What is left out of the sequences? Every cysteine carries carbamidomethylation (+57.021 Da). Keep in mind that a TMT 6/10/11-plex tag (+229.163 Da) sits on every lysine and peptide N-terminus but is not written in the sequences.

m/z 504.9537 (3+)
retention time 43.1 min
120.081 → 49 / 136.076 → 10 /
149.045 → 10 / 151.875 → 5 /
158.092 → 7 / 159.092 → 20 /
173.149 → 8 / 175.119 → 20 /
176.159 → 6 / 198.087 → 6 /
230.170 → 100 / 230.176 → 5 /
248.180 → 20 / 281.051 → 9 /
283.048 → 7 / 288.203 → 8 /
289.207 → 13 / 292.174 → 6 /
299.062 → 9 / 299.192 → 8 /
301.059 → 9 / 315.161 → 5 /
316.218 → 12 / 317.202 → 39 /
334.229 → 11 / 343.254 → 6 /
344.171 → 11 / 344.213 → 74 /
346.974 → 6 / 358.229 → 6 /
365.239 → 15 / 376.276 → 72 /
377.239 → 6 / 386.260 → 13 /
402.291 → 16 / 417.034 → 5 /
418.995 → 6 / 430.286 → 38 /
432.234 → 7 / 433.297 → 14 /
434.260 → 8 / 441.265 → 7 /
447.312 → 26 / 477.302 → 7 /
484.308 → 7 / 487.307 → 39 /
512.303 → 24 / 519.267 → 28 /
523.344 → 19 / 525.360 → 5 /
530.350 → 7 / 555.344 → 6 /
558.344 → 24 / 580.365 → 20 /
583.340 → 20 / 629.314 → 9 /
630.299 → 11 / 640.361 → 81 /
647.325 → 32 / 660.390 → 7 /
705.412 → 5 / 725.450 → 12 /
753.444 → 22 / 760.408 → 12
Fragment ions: {"175.119": "y1 +R", "432.234": "y3 +AW", "519.267": "y4 +S", "647.325": "y5 +Q", "760.408": "y6 +I", "344.213": "b1 +N", "441.265": "b2 +P", "512.303": "b3 +A", "583.340": "b4 +A", "640.361": "b5 +G", "753.444": "b6 +L", "158.092": "y1-NH3", "344.171": "y2-NH3", "629.314": "y5-H2O", "630.299": "y5-NH3", "315.161": "y5-H2O 2+", "316.218": "a1", "484.308": "a3", "555.344": "a4", "725.450": "a6", "159.092": "immonium W", "230.170": "cleaved tag"}
Call: NPAAGLIQSAWR
Conf.: almost certain
Competing matches: none found
Explained intensity: 47%
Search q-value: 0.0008
Order not fixed by the main ion series: A10-W11

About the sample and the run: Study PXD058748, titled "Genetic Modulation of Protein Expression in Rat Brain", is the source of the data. Species sampled: Rattus norvegicus. Experimental condition: material: whole brain. Protein digestion was performed with trypsin. MS instrument: Orbitrap Fusion | fragmentation: HCD.